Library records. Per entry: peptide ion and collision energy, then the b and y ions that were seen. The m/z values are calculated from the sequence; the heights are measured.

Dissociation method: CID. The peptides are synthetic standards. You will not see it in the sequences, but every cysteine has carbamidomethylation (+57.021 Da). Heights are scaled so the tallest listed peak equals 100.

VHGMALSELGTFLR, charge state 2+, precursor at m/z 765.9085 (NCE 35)
```text
<peak mz="237.135" i="14"/> = b_2
<peak mz="288.203" i="1"/> = y_2
<peak mz="294.156" i="7"/> = b_3
<peak mz="413.200" i="1"/> = b_8 2+
<peak mz="418.237" i="1"/> = y_7 2+
<peak mz="425.197" i="7"/> = b_4
<peak mz="435.271" i="6"/> = y_3
<peak mz="469.742" i="1"/> = b_9 2+
<peak mz="496.234" i="12"/> = b_5
<peak mz="498.253" i="1"/> = b_10 2+
<peak mz="518.295" i="1"/> = y_9 2+
<peak mz="536.319" i="6"/> = y_4
<peak mz="593.341" i="22"/> = y_5
<peak mz="609.318" i="31"/> = b_6
<peak mz="619.334" i="1"/> = y_11 2+
<peak mz="622.311" i="1"/> = b_12 2+
<peak mz="678.853" i="3"/> = b_13 2+
<peak mz="696.350" i="8"/> = b_7
<peak mz="706.425" i="20"/> = y_6
<peak mz="716.374" i="38"/> = y_13 2+
<peak mz="825.392" i="11"/> = b_8
<peak mz="835.467" i="19"/> = y_7
<peak mz="922.499" i="47"/> = y_8
<peak mz="938.476" i="20"/> = b_9
<peak mz="995.498" i="7"/> = b_10
<peak mz="1035.583" i="34"/> = y_9
<peak mz="1096.546" i="5"/> = b_11
<peak mz="1106.620" i="33"/> = y_10
<peak mz="1237.661" i="10"/> = y_11
<peak mz="1243.614" i="2"/> = b_12
<peak mz="1294.682" i="100"/> = y_12
<peak mz="1356.698" i="8"/> = b_13
<peak mz="1431.741" i="1"/> = y_13
```

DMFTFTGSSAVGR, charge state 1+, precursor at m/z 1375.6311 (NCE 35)
```text
<peak mz="394.143" i="1"/> = b_3
<peak mz="402.246" i="1"/> = y_4
<peak mz="489.278" i="1"/> = y_5
<peak mz="495.191" i="1"/> = b_4
<peak mz="576.310" i="1"/> = y_6
<peak mz="633.331" i="1"/> = y_7
<peak mz="642.259" i="1"/> = b_5
<peak mz="734.379" i="1"/> = y_8
<peak mz="743.307" i="1"/> = b_6
<peak mz="800.328" i="1"/> = b_7
<peak mz="881.448" i="3"/> = y_9
<peak mz="887.360" i="1"/> = b_8
<peak mz="974.392" i="1"/> = b_9
<peak mz="982.495" i="2"/> = y_10
<peak mz="1045.430" i="1"/> = b_10
<peak mz="1129.564" i="3"/> = y_11
<peak mz="1144.498" i="1"/> = b_11
<peak mz="1201.519" i="1"/> = b_12
<peak mz="1260.604" i="100"/> = y_12
```

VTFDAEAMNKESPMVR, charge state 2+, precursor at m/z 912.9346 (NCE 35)
```text
<peak mz="274.187" i="3"/> = y_2
<peak mz="463.219" i="4"/> = b_4
<peak mz="480.750" i="18"/> = y_8 2+
<peak mz="502.281" i="27"/> = y_4
<peak mz="534.256" i="20"/> = b_5
<peak mz="546.270" i="7"/> = y_9 2+
<peak mz="554.261" i="14"/> = b_10 2+
<peak mz="581.789" i="28"/> = y_10 2+
<peak mz="589.313" i="77"/> = y_5
<peak mz="618.782" i="21"/> = b_11 2+
<peak mz="646.310" i="20"/> = y_11 2+
<peak mz="662.298" i="7"/> = b_12 2+
<peak mz="663.298" i="14"/> = b_6
<peak mz="681.829" i="40"/> = y_12 2+
<peak mz="718.355" i="50"/> = y_6
<peak mz="734.336" i="30"/> = b_7
<peak mz="739.342" i="31"/> = y_13 2+
<peak mz="776.345" i="42"/> = b_14 2+
<peak mz="812.877" i="88"/> = y_14 2+
<peak mz="825.879" i="28"/> = b_15 2+
<peak mz="846.450" i="59"/> = y_7
<peak mz="863.400" i="19"/> = y_15 2+
<peak mz="865.376" i="31"/> = b_8
<peak mz="960.493" i="76"/> = y_8
<peak mz="979.419" i="13"/> = b_9
<peak mz="1091.534" i="62"/> = y_9
<peak mz="1107.514" i="13"/> = b_10
<peak mz="1162.571" i="100"/> = y_10
<peak mz="1236.557" i="22"/> = b_11
<peak mz="1291.613" i="48"/> = y_11
<peak mz="1323.589" i="23"/> = b_12
<peak mz="1362.650" i="9"/> = y_12
<peak mz="1420.641" i="3"/> = b_13
<peak mz="1477.677" i="9"/> = y_13
<peak mz="1551.682" i="22"/> = b_14
<peak mz="1624.746" i="7"/> = y_14
<peak mz="1650.750" i="31"/> = b_15
```

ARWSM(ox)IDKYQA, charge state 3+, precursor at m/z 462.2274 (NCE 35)
```text
<peak mz="218.114" i="1"/> = y_2
<peak mz="228.146" i="2"/> = b_2
<peak mz="255.140" i="1"/> = y_4 2+
<peak mz="312.653" i="1"/> = y_5 2+
<peak mz="324.650" i="36"/> = b_5 2+
<peak mz="369.195" i="7"/> = y_6 2+
<peak mz="381.177" i="39"/> = y_3
<peak mz="381.192" i="39"/> = b_6 2+
<peak mz="414.225" i="7"/> = b_3
<peak mz="438.705" i="13"/> = b_7 2+
<peak mz="442.713" i="4"/> = y_7 2+
<peak mz="501.257" i="8"/> = b_4
<peak mz="509.272" i="8"/> = y_4
<peak mz="579.268" i="2"/> = y_9 2+
<peak mz="584.284" i="8"/> = b_9 2+
<peak mz="624.299" i="22"/> = y_5
<peak mz="648.292" i="100"/> = b_5
<peak mz="648.314" i="100"/> = b_10 2+
<peak mz="657.319" i="2"/> = y_10 2+
<peak mz="737.383" i="16"/> = y_6
<peak mz="761.376" i="2"/> = b_6
<peak mz="876.403" i="1"/> = b_7
```

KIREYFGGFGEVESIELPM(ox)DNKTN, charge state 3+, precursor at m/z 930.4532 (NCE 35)
```text
<peak mz="264.169" i="1"/> = b_4 2+
<peak mz="296.140" i="1"/> = y_5 2+
<peak mz="362.203" i="1"/> = y_3
<peak mz="398.287" i="1"/> = b_3
<peak mz="418.184" i="2"/> = y_7 2+
<peak mz="419.235" i="1"/> = b_6 2+
<peak mz="476.246" i="3"/> = y_4
<peak mz="476.256" i="3"/> = b_8 2+
<peak mz="527.330" i="1"/> = b_4
<peak mz="539.248" i="1"/> = y_9 2+
<peak mz="549.790" i="3"/> = b_9 2+
<peak mz="578.301" i="1"/> = b_10 2+
<peak mz="591.273" i="2"/> = y_5
<peak mz="595.790" i="1"/> = y_10 2+
<peak mz="639.306" i="1"/> = y_11 2+
<peak mz="642.822" i="9"/> = b_11 2+
<peak mz="690.393" i="2"/> = b_5
<peak mz="692.356" i="14"/> = b_12 2+
<peak mz="738.309" i="2"/> = y_6
<peak mz="753.361" i="2"/> = y_13 2+
<peak mz="756.878" i="22"/> = b_13 2+
<peak mz="800.394" i="15"/> = b_14 2+
<peak mz="835.361" i="48"/> = y_7
<peak mz="837.462" i="9"/> = b_6
<peak mz="856.936" i="42"/> = b_15 2+
<peak mz="894.483" i="4"/> = b_7
<peak mz="921.457" i="10"/> = b_16 2+
<peak mz="948.438" i="13"/> = y_17 2+
<peak mz="948.445" i="13"/> = y_8
<peak mz="951.505" i="2"/> = b_8
<peak mz="976.949" i="1"/> = y_18 2+
<peak mz="977.999" i="100"/> = b_17 2+
<peak mz="1026.526" i="2"/> = b_18 2+
<peak mz="1050.483" i="1"/> = y_19 2+
<peak mz="1077.488" i="15"/> = y_9
<peak mz="1098.573" i="4"/> = b_9
<peak mz="1100.043" i="5"/> = b_19 2+
<peak mz="1155.595" i="2"/> = b_10
<peak mz="1157.557" i="15"/> = b_20 2+
<peak mz="1190.572" i="4"/> = y_10
<peak mz="1196.536" i="1"/> = y_21 2+
<peak mz="1214.578" i="8"/> = b_21 2+
<peak mz="1274.587" i="2"/> = y_22 2+
<peak mz="1277.604" i="7"/> = y_11
<peak mz="1278.626" i="10"/> = b_22 2+
<peak mz="1284.637" i="4"/> = b_11
<peak mz="1383.706" i="3"/> = b_12
<peak mz="1406.647" i="4"/> = y_12
<peak mz="1505.715" i="1"/> = y_13
<peak mz="1512.748" i="1"/> = b_13
<peak mz="1599.780" i="1"/> = b_14
<peak mz="1634.758" i="1"/> = y_14
<peak mz="1691.779" i="1"/> = y_15
<peak mz="1712.864" i="1"/> = b_15
<peak mz="1838.848" i="1"/> = y_16
<peak mz="1841.907" i="1"/> = b_16
<peak mz="1952.891" i="1"/> = y_18
<peak mz="1954.991" i="1"/> = b_17
```

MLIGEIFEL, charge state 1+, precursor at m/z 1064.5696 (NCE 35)
```text
<peak mz="358.216" i="1"/> = b_3
<peak mz="408.213" i="2"/> = y_3
<peak mz="415.237" i="1"/> = b_4
<peak mz="521.297" i="3"/> = y_4
<peak mz="544.280" i="9"/> = b_5
<peak mz="650.340" i="2"/> = y_5
<peak mz="657.364" i="14"/> = b_6
<peak mz="707.361" i="7"/> = y_6
<peak mz="804.432" i="15"/> = b_7
<peak mz="820.445" i="46"/> = y_7
<peak mz="933.475" i="100"/> = b_8
<peak mz="933.529" i="100"/> = y_8
```

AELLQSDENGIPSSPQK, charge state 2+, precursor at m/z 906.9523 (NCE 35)
```text
<peak mz="275.171" i="1"/> = y_2
<peak mz="314.171" i="1"/> = b_3
<peak mz="372.224" i="5"/> = y_3
<peak mz="407.227" i="1"/> = y_8 2+
<peak mz="427.255" i="1"/> = b_4
<peak mz="459.256" i="2"/> = y_4
<peak mz="464.248" i="1"/> = y_9 2+
<peak mz="546.288" i="1"/> = y_5
<peak mz="555.314" i="2"/> = b_5
<peak mz="586.283" i="1"/> = y_11 2+
<peak mz="642.346" i="1"/> = b_6
<peak mz="643.341" i="100"/> = y_6
<peak mz="693.828" i="1"/> = y_13 2+
<peak mz="750.370" i="2"/> = y_14 2+
<peak mz="756.425" i="2"/> = y_7
<peak mz="757.373" i="2"/> = b_7
<peak mz="806.912" i="2"/> = y_15 2+
<peak mz="813.446" i="4"/> = y_8
<peak mz="871.434" i="1"/> = y_16 2+
<peak mz="886.415" i="2"/> = b_8
<peak mz="927.489" i="3"/> = y_9
<peak mz="1000.458" i="2"/> = b_9
<peak mz="1056.532" i="2"/> = y_10
<peak mz="1057.480" i="3"/> = b_10
<peak mz="1170.564" i="47"/> = b_11
<peak mz="1171.559" i="22"/> = y_11
<peak mz="1258.591" i="8"/> = y_12
<peak mz="1267.616" i="1"/> = b_12
<peak mz="1354.649" i="2"/> = b_13
<peak mz="1386.650" i="3"/> = y_13
<peak mz="1441.681" i="3"/> = b_14
<peak mz="1499.734" i="1"/> = y_14
<peak mz="1538.733" i="1"/> = b_15
<peak mz="1612.818" i="1"/> = y_15
<peak mz="1666.792" i="1"/> = b_16
```

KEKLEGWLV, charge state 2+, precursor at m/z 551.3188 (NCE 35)
```text
<peak mz="231.170" i="11"/> = y_2
<peak mz="258.145" i="2"/> = b_2
<peak mz="343.198" i="1"/> = b_6 2+
<peak mz="386.240" i="14"/> = b_3
<peak mz="417.250" i="1"/> = y_3
<peak mz="422.750" i="2"/> = y_7 2+
<peak mz="436.237" i="6"/> = b_7 2+
<peak mz="474.271" i="2"/> = y_4
<peak mz="487.271" i="1"/> = y_8 2+
<peak mz="492.779" i="100"/> = b_8 2+
<peak mz="499.324" i="14"/> = b_4
<peak mz="603.314" i="2"/> = y_5
<peak mz="628.366" i="17"/> = b_5
<peak mz="685.388" i="4"/> = b_6
<peak mz="716.398" i="2"/> = y_6
<peak mz="844.493" i="6"/> = y_7
<peak mz="871.467" i="28"/> = b_7
<peak mz="973.535" i="14"/> = y_8
<peak mz="984.551" i="8"/> = b_8
```